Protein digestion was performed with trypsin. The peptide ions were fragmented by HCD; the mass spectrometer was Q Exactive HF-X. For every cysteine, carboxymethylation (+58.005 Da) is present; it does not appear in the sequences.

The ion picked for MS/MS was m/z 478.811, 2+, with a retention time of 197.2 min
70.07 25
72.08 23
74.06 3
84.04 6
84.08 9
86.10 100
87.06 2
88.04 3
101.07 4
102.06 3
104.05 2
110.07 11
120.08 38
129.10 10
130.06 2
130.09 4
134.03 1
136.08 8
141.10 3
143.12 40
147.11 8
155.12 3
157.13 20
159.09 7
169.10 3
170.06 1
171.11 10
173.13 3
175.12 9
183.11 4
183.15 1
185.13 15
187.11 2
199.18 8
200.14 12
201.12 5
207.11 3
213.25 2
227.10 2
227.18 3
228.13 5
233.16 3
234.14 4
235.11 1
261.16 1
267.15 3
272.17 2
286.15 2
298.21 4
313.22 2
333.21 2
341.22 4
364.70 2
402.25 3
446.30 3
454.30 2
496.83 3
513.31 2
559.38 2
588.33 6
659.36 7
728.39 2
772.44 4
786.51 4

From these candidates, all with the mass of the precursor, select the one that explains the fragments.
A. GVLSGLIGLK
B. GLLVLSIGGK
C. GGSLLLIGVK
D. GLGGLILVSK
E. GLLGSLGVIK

GLGGLILVSK (D). b and y ions that find a matching peak: 1 for A, 4 for B, 1 for C, 8 for D and 4 for E.

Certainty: almost certain
Peak labels:
| m/z | ion |
|---|---|
| 147.11 | y(1) |
| 234.14 | y(2) |
| 333.21 | y(3) |
| 446.30 | y(4) |
| 559.38 | y(5) |
| 786.51 | y(8) |
| 171.11 | b(2) |
| 228.13 | b(3) |
| 129.10 | y(1)-H2O |
| 130.09 | y(1)-NH3 |
| 143.12 | a(2) |
| 200.14 | a(3) |
| 169.10 | int(VS-H2O) |
| 187.11 | int(VS) |
| 199.18 | int(LI-CO) |
| 227.18 | int(LI) |
| 341.22 | int(LGGL) |
| 72.08 | imm(V) |
| 84.08 | imm(K-NH3) |
| 86.10 | imm(L/I) |
Probably mixed in: ALLAWVQR/2 at m/z 478.79, with y(1) 175.12, b(2) 185.13, b(3) 298.21, y(3) 402.25, y(4) 588.33, y(5) 659.36, y(6) 772.44